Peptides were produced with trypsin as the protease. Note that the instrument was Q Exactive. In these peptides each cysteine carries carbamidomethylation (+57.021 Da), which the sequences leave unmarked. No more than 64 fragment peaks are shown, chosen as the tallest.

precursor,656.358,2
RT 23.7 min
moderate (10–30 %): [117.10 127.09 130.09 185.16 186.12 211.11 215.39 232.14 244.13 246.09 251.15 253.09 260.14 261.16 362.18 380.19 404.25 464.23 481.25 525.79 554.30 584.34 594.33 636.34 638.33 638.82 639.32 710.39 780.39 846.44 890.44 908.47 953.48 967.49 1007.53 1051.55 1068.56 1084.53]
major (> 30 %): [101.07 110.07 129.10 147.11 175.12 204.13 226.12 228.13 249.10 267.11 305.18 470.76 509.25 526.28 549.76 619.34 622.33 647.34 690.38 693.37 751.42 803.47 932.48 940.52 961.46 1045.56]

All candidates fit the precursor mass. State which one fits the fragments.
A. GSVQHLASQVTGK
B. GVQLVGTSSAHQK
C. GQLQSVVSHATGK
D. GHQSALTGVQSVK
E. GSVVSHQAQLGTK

(A)
Matching the b and y ions to the spectrum gives 17 for A, 1 for B, 4 for C, 1 for D and 6 for E.

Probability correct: 99%
Interpreted peaks: y3 (305.18); y2 (204.13); y7 (690.38); int(VQ) (228.13); y9 (940.52); y8 (803.47); immonium H (110.07); y1-H2O (129.10); b3-H2O (226.12); b6 (622.33); y9 2+ (470.76); precursor-H2O 2+ (647.34); b5 (509.25); y6 (619.34); y1 (147.11); y10-NH3 2+ (526.28); immonium Q (101.07); b7 (693.37); a5 (481.25); y10-H2O 2+ (525.79); b9 (908.47); b10 (1007.53); b3 (244.13); y4 (404.25); int(HL) (251.15); y1-NH3 (130.09); y2-H2O (186.12); y11 2+ (584.34); b8 (780.39); a6 (594.33); b9-H2O (890.44); y10-NH3 (1051.55)